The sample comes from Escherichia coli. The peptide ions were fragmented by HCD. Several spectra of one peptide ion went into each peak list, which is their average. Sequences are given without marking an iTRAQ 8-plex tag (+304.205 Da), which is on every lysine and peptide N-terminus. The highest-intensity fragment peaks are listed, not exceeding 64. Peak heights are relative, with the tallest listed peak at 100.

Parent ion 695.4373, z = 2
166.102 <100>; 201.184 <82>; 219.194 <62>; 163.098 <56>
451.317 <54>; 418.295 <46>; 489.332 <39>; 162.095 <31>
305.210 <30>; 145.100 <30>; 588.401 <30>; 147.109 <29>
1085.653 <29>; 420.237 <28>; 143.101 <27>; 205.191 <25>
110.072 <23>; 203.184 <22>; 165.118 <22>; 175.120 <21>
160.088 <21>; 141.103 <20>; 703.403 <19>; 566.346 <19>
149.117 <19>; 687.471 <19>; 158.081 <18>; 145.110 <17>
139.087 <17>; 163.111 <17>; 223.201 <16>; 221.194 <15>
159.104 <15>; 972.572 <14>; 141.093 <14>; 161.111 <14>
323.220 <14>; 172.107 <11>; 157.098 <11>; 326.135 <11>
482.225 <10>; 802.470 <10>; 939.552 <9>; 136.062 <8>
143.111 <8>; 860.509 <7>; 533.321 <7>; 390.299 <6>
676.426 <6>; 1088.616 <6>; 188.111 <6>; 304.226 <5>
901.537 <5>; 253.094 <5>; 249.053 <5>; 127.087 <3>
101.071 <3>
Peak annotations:
y1	451.317
y2	566.346
y3	703.403
y4	802.470
y5	901.537
y6	972.572
b1	418.295
b2	489.332
b3	588.401
b4	687.471
b6	939.552
a1	390.299
immonium H	110.072
whole tag	305.210
Candidate peptides:
1) LAVVHDK | very strong
Elemental formula: C49[13C]14H108N16[15N]2O16
Cleavages seen: 6 of 6
Order not fixed by the main ion series: none